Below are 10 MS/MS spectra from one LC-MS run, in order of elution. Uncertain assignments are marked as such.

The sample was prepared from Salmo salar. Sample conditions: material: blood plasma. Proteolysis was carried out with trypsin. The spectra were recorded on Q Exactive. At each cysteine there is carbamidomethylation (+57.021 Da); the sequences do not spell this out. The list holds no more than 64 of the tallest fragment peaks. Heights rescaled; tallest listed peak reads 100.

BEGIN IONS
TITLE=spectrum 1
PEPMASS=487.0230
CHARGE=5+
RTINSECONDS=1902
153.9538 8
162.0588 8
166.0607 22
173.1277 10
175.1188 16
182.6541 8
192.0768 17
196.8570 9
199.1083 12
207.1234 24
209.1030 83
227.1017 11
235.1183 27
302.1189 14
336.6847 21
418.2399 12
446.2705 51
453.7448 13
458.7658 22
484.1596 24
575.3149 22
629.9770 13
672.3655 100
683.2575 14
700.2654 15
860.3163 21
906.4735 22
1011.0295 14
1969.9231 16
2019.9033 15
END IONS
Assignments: 175.1188 y1; 446.2705 y4; 575.3149 y5; 672.3655 y6; 336.6847 y6(2+); 906.4735 y8; 453.7448 y8(2+); 209.1030 b2; 484.1596 b4; 199.1083 int PE-28; 207.1234 int HP-28; 227.1017 int PE; 235.1183 int HP
Leading candidate: AHCDFSTGHTCIHPHPESIAR picked at isotope +1
Certainty: very likely, 90%
Molecular formula: C102H152N34O32S2
Explained intensity: 64%
Backbone bonds with an ion: 7 of 20
Neutral mass: 2430.079 Da (M+1 peak)
Stretches of unproven order: A1-H2, C3-D4, F5-H13, P14-H15, S18-A20

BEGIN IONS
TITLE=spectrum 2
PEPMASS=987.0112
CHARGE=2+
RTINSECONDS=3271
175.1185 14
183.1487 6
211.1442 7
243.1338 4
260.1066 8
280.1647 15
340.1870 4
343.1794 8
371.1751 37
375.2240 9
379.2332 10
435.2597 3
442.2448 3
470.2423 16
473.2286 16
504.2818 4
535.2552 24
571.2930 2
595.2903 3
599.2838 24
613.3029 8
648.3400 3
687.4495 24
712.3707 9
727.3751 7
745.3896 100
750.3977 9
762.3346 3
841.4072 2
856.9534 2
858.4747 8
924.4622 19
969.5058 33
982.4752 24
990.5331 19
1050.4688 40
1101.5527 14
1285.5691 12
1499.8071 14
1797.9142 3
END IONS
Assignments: 175.1185 y1; 687.4495 y6; 990.5331 y9; 1499.8071 y14; 750.3977 y14(2+); 856.9534 y16(2+); 260.1066 b2; 473.2286 b4; 982.4752 b9; 1285.5691 b12; 1797.9142 b17; 595.2903 y11-17(2+)
Leading candidate: VCGRPPVTDGMDTLGLKR picked at isotope +1
Certainty: very likely, 85%
Other contenders: something unlisted (long shot, 15%)
Molecular formula: C82H142N26O26S2
Explained intensity: 26%
Backbone bonds with an ion: 5 of 17
Neutral mass: 1972.008 Da (M+1 peak)
Stretches of unproven order: V1-C2, G3-R4, P5-D9, G10-D12, T13-K17

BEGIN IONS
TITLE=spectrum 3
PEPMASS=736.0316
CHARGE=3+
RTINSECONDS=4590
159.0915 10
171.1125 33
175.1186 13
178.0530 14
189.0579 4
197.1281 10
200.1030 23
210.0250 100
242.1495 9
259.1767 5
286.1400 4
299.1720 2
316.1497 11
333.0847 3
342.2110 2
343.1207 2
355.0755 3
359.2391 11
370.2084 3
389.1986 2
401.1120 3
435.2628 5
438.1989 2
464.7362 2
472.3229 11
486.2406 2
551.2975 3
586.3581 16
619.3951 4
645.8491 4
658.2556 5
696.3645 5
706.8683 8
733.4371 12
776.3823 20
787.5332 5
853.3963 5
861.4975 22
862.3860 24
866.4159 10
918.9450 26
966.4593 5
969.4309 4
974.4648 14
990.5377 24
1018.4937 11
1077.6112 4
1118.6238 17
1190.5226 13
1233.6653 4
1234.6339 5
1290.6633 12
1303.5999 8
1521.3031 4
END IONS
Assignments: 175.1186 y1; 359.2391 y3; 472.3229 y4; 619.3951 y5; 733.4371 y6; 861.4975 y7; 990.5377 y8; 1118.6238 y9; 1233.6653 y10; 1290.6633 y11; 645.8491 y11(2+); 696.3645 y12(2+); 776.3823 y13(2+); 918.9450 y16(2+); 1018.4937 y18(2+); 171.1125 b2; 242.1495 b3; 370.2084 b4; 342.2110 y3-17; 551.2975 y9-17(2+); 853.3963 y15-18(2+); 974.4648 y17-17(2+); 200.1030 int AQ; 286.1400 int LGD; 299.1720 int VAQ; 333.0847 int GDC
Leading candidate: AVAQLGDCTGDKEQNFLALR
Certainty: near certain, 99%
Molecular formula: C93H152N28O32S
Explained intensity: 51%
Backbone bonds with an ion: 15 of 19
Neutral mass: 2205.073 Da
Cleavage: one end was not made by the enzyme
Stretches of unproven order: A1-V2, L5-D7, A18-L19

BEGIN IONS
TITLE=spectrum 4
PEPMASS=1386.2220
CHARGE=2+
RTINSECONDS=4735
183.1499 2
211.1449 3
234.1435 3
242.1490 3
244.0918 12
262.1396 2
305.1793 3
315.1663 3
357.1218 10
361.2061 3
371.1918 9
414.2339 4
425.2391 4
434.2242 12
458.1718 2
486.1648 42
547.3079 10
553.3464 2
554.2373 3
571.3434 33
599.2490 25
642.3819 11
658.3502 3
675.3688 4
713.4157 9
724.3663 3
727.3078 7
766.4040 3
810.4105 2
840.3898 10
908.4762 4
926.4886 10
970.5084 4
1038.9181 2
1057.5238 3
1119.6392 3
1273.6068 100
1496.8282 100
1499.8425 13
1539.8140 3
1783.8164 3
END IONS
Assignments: 262.1396 y2; 434.2242 y4; 242.1490 b2; 713.4157 b7; 315.1663 y3-18
Leading candidate: QLTLSGIYTHITKHYPYYRTADK picked at isotope +2
Certainty: toss-up, 55%
Other contenders: LTASYSLELNTLMQRMLEKTPSSR picked at isotope +2 (long shot, 5%); something unlisted (toss-up, 40%)
Neutral mass: 2770.429 Da (M+2 peak)

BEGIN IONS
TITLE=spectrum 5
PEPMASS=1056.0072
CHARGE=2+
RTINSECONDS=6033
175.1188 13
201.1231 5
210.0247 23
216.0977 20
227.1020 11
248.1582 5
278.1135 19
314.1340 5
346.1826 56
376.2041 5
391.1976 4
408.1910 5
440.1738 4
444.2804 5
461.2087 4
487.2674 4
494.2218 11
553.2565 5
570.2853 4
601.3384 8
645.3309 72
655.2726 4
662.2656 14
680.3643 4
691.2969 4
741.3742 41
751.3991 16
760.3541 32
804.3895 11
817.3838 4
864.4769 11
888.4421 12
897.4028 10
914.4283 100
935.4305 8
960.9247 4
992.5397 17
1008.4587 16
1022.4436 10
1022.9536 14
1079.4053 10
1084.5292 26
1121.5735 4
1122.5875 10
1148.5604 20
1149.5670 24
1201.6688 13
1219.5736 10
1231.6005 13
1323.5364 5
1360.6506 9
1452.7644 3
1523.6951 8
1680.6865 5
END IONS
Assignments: 175.1188 y1; 346.1826 y3; 461.2087 y4; 645.3309 y6; 760.3541 y7; 817.3838 y8; 914.4283 y9; 1084.5292 y11; 1231.6005 y12; 1360.6506 y13; 1523.6951 y14; 897.4028 y9-17; 570.2853 b6-18; 201.1231 int SL; 216.0977 int QS
Leading candidate: ATQSSLYEFGIPGN(+0.98)AIDGNR
Certainty: near certain, 99%
Molecular formula: C91H139N25O33
Explained intensity: 48%
Backbone bonds with an ion: 11 of 19
Neutral mass: 2110.000 Da
Stretches of unproven order: A1-L6, G10-I11, A15-I16, G18-N19

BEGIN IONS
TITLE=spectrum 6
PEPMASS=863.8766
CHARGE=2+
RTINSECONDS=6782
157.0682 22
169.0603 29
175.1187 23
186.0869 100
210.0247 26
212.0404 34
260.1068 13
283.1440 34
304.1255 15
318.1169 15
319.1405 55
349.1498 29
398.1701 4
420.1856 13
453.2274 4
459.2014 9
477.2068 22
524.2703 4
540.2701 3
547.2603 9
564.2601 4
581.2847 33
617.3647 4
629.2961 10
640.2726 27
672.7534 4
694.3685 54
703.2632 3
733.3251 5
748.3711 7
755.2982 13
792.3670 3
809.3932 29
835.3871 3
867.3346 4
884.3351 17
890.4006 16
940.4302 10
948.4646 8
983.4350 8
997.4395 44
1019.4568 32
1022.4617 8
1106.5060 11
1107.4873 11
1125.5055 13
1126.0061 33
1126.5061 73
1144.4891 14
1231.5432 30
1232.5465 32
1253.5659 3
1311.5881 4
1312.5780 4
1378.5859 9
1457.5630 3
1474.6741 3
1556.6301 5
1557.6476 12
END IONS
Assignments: 319.1405 y2; 420.1856 y3; 477.2068 y4; 640.2726 y5; 755.2982 y6; 884.3351 y7; 997.4395 y8; 1144.4891 y9; 1231.5432 y10; 1378.5859 y11; 186.0869 b2; 349.1498 b3; 459.2014 y4-18; 169.0603 b2-17; 398.1701 int YFS; 1232.5465 y10 13C
Leading candidate: GQYFSFLEDYGTHY
Certainty: near certain, 99%
Molecular formula: C82H103N17O25
Explained intensity: 42%
Backbone bonds with an ion: 11 of 13
Neutral mass: 1725.739 Da
Cleavage: one end was not made by the enzyme
Stretches of unproven order: G1-Q2, H13-Y14

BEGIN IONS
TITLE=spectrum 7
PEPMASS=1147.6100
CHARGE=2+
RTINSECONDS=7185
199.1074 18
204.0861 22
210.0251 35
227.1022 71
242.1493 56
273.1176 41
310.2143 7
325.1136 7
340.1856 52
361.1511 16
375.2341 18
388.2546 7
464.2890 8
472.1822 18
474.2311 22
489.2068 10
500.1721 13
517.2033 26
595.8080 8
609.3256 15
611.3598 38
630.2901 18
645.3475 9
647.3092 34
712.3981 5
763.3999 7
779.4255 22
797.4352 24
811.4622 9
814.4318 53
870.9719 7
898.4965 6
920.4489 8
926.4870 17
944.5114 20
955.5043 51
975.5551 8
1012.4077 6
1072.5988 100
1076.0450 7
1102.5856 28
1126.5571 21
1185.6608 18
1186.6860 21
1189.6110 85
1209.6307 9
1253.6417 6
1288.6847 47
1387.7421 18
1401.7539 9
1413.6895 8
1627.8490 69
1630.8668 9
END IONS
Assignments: 609.3256 y5; 779.4255 y7; 975.5551 y9; 1072.5988 y10; 944.5114 y19(2+); 242.1493 b2; 763.3999 b7; 474.2311 b4-18
Leading candidate: IQYSITGTGADLPPVGIFTVDK picked at isotope +2
Certainty: very likely, 90%
Molecular formula: C105H166N24O33
Explained intensity: 20%
Backbone bonds with an ion: 7 of 21
Neutral mass: 2293.205 Da (M+2 peak)
Stretches of unproven order: I1-Q2, S4-G7, T8-L12, P14-V15, G16-I17, F18-K22

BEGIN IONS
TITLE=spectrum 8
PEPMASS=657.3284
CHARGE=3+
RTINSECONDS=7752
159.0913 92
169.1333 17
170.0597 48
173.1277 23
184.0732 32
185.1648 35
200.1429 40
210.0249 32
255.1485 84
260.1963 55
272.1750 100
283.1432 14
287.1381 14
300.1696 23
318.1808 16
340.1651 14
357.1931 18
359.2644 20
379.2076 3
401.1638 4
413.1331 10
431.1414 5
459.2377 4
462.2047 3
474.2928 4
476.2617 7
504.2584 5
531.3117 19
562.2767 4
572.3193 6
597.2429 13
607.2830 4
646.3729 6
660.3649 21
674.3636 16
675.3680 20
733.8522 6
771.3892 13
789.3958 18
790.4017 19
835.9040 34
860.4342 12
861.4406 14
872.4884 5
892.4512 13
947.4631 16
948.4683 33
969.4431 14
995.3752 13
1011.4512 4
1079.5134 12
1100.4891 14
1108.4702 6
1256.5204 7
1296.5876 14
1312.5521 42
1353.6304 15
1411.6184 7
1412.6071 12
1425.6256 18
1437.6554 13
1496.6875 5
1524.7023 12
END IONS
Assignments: no ion series assigned
Leading candidate: not identified
Neutral mass: 1968.963 Da

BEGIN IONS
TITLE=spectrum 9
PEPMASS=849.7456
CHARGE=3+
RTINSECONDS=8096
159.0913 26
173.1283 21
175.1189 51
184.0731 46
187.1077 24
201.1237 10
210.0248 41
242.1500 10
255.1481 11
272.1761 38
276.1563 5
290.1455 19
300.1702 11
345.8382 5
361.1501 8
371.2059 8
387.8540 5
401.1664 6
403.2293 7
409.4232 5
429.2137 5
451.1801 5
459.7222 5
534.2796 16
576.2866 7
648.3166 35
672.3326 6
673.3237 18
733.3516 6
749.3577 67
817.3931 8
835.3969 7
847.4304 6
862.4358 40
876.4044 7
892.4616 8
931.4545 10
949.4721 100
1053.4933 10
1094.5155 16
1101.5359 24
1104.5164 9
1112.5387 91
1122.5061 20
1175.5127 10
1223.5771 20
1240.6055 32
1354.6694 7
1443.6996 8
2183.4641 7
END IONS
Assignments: 175.1189 y1; 290.1455 y2; 403.2293 y3; 648.3166 y5; 749.3577 y6; 862.4358 y7; 949.4721 y8; 1112.5387 y9; 1240.6055 y10; 300.1702 b2; 371.2059 b3; 672.3326 b6; 835.3969 b7; 1122.5061 b10; 931.4545 y8-18; 1094.5155 y9-18; 1223.5771 y10-17; 817.3931 b7-18; 272.1761 a2; 173.1283 int SL-28; 201.1237 int SL; 242.1500 int LQ; 451.1801 int YTGE; 159.0913 imm. W
Leading candidate: WLAEATYTGEALQYSLTNMIDR picked at isotope +1
Certainty: near certain, 99%
Molecular formula: C113H172N28O37S
Explained intensity: 68%
Backbone bonds with an ion: 14 of 21
Neutral mass: 2546.215 Da (M+1 peak)
Stretches of unproven order: W1-L2, E4-T6, T8-E10, A11-L12, N18-M19

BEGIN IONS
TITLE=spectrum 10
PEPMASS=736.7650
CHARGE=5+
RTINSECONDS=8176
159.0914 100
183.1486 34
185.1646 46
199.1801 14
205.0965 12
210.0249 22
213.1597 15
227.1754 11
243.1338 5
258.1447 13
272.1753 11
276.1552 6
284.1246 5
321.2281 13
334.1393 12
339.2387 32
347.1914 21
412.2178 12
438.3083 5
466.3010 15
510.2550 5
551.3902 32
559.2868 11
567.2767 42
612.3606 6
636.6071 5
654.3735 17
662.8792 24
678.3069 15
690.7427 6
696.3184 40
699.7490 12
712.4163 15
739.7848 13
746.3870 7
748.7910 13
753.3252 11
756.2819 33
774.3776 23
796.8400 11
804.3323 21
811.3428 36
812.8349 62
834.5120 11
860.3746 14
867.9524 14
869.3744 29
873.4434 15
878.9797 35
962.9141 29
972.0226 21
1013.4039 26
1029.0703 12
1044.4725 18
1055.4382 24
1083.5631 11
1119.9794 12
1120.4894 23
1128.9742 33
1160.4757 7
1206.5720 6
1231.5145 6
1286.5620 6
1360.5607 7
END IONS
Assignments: 276.1552 y2; 347.1914 y3; 510.2550 y4; 567.2767 y5; 696.3184 y6; 811.3428 y7; 1013.4039 y9; 1160.4757 y10; 1231.5145 y11; 699.7490 y12(2+); 756.2819 y13(2+); 812.8349 y14(2+); 869.3744 y15(2+); 1055.4382 y18(2+); 1128.9742 y19(2+); 213.1597 b2; 438.3083 b4; 551.3902 b5; 834.5120 b8; 612.3606 b11(2+); 662.8792 b12(2+); 712.4163 b13(2+); 878.9797 b16(2+); 972.0226 b17(2+); 258.1447 y2-18; 678.3069 y6-18; 690.7427 y12-18(2+); 804.3323 y14-17(2+); 860.3746 y15-18(2+); 1119.9794 y19-18(2+); 654.3735 b12-17(2+); 185.1646 a2; 199.1801 int IL-28; 205.0965 int FG; 227.1754 int IL; 284.1246 int PAD; 334.1393 int FGE; 339.2387 int KPL; 412.2178 int PADK; 559.2868 int PADKF; 159.0914 imm. W; 1120.4894 y19-18(2+) 13C
Leading candidate: LVKPLPADKFNTVFGEWILIEAFSDDEGYAEK and a calcium ion in place of two protons (+37.947 Da), position not fixed by the fragments
Certainty: very likely, 90%
Neutral mass: 3678.789 Da